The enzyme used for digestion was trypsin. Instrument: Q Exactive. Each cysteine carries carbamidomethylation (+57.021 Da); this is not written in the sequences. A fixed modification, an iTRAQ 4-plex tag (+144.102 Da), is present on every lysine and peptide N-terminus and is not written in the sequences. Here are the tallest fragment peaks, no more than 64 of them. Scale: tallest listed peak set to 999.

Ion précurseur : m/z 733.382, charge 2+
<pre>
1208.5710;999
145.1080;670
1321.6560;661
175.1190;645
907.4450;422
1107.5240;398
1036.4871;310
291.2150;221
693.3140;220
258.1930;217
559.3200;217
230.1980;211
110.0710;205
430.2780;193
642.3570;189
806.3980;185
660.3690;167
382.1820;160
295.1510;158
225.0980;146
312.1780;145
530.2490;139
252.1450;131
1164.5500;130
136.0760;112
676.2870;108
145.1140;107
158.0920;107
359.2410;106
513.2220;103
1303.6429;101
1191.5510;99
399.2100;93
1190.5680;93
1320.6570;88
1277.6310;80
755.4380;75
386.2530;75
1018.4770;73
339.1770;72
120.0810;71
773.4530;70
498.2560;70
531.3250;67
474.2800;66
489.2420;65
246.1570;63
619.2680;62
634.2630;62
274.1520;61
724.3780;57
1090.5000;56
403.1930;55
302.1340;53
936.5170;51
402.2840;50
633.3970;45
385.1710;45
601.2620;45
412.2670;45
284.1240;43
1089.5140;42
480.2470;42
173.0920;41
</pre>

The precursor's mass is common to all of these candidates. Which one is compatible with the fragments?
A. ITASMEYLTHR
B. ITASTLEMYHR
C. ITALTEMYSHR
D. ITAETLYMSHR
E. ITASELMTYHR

ITAETLYMSHR (D).

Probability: 99%
What each peak is:
y10 1208.5710
whole tag 145.1080
y1 175.1190
y7 907.4450
y9 1107.5240
y8 1036.4871
y5 693.3140
b1 258.1930
b4 559.3200
a1 230.1980
immonium H 110.0710
b3 430.2780
b5-H2O 642.3570
y6 806.3980
b5 660.3690
y3-NH3 382.1820
y2-NH3 295.1510
int SH 225.0980
y2 312.1780
y4 530.2490
immonium Y 136.0760
y5-NH3 676.2870
y1-NH3 158.0920
b2 359.2410
y4-NH3 513.2220
y10-NH3 1191.5510
y3 399.2100
y10-H2O 1190.5680
b6-H2O 755.4380
y8-H2O 1018.4770
b6 773.4530
a4 531.3250
parent-H2O²⁺ 724.3780
y9-NH3 1090.5000
int TAE 302.1340
b7 936.5170
a3 402.2840
b3-H2O 412.2670
int TAE-H2O 284.1240
y9-H2O 1089.5140
int TA 173.0920